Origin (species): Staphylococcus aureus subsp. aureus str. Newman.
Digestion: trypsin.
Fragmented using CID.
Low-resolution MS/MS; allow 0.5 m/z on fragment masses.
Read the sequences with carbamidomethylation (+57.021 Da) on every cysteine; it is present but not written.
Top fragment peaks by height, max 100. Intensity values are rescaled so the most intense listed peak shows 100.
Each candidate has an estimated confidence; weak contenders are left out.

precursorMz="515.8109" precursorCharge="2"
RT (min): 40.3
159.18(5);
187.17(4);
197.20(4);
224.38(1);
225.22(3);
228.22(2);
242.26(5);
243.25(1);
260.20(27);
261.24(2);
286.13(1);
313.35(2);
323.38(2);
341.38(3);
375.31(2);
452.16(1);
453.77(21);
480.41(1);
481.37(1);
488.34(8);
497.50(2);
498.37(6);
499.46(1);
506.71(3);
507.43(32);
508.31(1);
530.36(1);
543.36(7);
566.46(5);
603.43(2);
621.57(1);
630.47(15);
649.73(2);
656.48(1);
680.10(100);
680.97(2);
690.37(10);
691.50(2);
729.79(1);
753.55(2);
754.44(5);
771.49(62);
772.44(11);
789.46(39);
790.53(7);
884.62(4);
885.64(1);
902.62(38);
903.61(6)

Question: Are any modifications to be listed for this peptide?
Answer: No, nothing to report.

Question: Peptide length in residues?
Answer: Residues: 9.

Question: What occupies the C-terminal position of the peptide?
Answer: Lysine, K.

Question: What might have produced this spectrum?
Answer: KIVSDLDLK [99%]

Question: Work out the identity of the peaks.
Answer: y_2 = 260.20; y_3 = 375.31; y_4 = 488.34; y_6 = 690.37; y_7 = 789.46; y_8 = 902.62; b_3 = 341.38; b_5 = 543.36; b_6 = 656.48; b_7 = 771.49; b_2-NH3 = 225.22; b_7-H2O = 753.55; b_7-NH3 = 754.44; a_3 = 313.35; y_6 iso1 = 691.50; y_7 iso1 = 790.53; y_8 iso1 = 903.61

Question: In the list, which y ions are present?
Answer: y2, y3, y4, y6, y7 and y8.

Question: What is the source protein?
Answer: Phosphoglycerate kinase (pgk, A6QF82), residues 4 to 12.